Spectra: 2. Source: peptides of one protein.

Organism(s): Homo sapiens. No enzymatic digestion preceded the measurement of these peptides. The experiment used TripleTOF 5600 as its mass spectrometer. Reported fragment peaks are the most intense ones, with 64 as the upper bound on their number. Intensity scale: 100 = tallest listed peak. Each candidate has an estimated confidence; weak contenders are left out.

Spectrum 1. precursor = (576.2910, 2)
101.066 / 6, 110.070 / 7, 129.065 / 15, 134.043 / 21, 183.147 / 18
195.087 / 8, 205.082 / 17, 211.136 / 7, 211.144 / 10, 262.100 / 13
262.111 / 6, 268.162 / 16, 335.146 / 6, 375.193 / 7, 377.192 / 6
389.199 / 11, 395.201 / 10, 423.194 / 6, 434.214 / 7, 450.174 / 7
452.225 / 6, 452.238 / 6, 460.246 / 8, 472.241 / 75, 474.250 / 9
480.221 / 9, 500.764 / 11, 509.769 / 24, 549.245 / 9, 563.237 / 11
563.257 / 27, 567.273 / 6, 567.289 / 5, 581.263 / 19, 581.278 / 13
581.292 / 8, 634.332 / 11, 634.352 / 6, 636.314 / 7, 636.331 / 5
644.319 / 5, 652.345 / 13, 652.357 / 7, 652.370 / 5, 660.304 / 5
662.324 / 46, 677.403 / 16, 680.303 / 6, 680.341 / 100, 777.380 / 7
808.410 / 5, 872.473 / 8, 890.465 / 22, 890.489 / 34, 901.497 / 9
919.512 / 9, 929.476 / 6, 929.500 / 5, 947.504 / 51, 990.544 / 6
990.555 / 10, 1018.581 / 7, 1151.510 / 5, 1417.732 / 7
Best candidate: LDGHGTVPLGAD - 99%
Peaks accounted for: y1+ (134.043) | y2+ (205.082) | y3+ (262.100) | y4+ (375.193) | y5+ (472.241) | b4+ (423.194) | b5+ (480.221) | b6+ (581.263) | b7+ (680.341) | b8+ (777.380) | b8++ (389.199) | b9+ (890.465) | b10+ (947.504) | b10++ (474.250) | b11++ (509.769) | b6-H2O+ (563.257) | b7-H2O+ (662.324) | b9-H2O+ (872.473) | b10-H2O+ (929.476) | b11-H2O++ (500.764) | a4+ (395.201) | a5+ (452.225) | a7+ (652.345) | precursor-H2O++ (567.289) | internal GA (129.065) | internal PL-CO (183.147) | internal GH (195.087) | internal PL (211.144) | immonium H (110.070)

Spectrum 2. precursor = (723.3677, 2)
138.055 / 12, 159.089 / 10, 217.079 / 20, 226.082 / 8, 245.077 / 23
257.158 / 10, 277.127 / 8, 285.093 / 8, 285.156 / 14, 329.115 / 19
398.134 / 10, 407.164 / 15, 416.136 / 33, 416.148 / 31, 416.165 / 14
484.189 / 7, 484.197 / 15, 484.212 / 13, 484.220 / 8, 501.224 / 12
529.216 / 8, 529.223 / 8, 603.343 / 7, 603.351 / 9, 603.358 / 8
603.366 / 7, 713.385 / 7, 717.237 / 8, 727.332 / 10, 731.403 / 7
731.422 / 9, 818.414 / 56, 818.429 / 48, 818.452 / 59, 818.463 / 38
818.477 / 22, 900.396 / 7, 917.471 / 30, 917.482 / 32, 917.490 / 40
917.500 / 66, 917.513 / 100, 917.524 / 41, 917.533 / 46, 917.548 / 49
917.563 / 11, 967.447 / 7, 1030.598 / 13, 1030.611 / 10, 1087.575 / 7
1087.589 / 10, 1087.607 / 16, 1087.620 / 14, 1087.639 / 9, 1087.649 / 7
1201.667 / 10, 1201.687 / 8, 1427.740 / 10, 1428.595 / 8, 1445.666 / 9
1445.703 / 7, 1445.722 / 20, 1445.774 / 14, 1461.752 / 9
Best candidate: DENGIVSQSEVIR - 99%
Peaks accounted for: y5+ (603.343) | y6+ (731.403) | y7+ (818.429) | y8+ (917.500) | y9+ (1030.598) | y10+ (1087.607) | y11+ (1201.667) | b2+ (245.077) | b4+ (416.136) | b5+ (529.223) | y6-H2O+ (713.385) | b4-H2O+ (398.134) | a2+ (217.079) | precursor+ (1445.722) | internal NGI (285.156)

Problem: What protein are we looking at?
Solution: Phospholipid-transporting ATPase IA (ATP8A1, Q9Y2Q0).

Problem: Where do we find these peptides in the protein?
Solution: LDGHGTVPLGAD (237-248), DENGIVSQSEVIR (1140-1152).

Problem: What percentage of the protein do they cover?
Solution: They cover 2% of the protein, 25 of its 1164 residues.